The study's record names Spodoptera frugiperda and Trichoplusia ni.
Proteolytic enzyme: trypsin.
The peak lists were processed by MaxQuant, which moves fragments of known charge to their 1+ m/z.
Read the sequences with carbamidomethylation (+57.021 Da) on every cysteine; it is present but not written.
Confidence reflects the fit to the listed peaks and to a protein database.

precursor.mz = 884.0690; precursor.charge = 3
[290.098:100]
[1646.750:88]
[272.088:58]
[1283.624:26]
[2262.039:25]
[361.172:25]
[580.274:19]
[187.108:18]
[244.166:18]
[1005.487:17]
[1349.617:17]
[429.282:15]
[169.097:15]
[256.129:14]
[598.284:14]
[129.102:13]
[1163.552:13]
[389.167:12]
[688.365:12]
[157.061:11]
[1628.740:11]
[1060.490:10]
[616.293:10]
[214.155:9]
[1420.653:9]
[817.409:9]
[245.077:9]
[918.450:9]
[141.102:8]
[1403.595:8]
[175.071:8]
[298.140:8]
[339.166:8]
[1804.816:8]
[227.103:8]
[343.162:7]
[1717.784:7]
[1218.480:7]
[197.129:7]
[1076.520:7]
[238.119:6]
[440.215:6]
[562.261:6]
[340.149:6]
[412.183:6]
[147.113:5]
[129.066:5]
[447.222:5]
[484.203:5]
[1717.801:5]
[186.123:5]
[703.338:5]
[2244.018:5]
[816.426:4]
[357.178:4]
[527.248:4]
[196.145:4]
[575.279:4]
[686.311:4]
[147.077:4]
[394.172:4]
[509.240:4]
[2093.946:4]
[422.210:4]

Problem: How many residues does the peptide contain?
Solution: 28 residues long.

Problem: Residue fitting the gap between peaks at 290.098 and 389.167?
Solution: The interval measures 99.069 and matches valine (V), residue mass 99.068.

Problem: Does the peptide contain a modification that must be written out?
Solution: The answer is no.

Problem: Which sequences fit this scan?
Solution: SSDVPASTTSAPEAGESASTESGDGKPK (very strong)

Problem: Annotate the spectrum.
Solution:
  129.066 internal AG
  129.102 y1-H2O+
  141.102 internal PA-CO
  147.077 a2+
  147.113 y1+
  157.061 b2-H2O+
  169.097 internal PA
  175.071 b2+
  186.123 internal GK
  197.129 internal VP
  227.103 internal PE
  238.119 internal PAS-H2O
  244.166 y2+
  256.129 internal PAS
  272.088 b3-H2O+
  290.098 b3+
  298.140 internal APE
  357.178 internal PAST
  361.172 a4+
  389.167 b4+
  429.282 y4+
  484.203 internal PEAGE
  688.365 y7+
  817.409 y8+
  918.450 y9+
  1005.487 y10+
  1076.520 y11+
  1163.552 y12+
  1349.617 y14+
  1420.653 y15+
  1628.740 y17-H2O+
  1646.750 y17+
  1717.784 y18+
  1804.816 y19+
  2093.946 y22+
  2244.018 y24-H2O+
  2262.039 y24+

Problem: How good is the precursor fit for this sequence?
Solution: Error in ppm: -1.4 (calculated m/z 884.0703).

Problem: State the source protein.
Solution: UV excision repair protein RAD23 (LOC118267122, A0A2H1W996, Spodoptera frugiperda), residues 78 to 105.

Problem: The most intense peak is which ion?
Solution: m/z 290.098 corresponds to b3+, i.e. the first 3 residues (SSD), charge 1+.

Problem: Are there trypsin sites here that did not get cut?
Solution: Count: 0.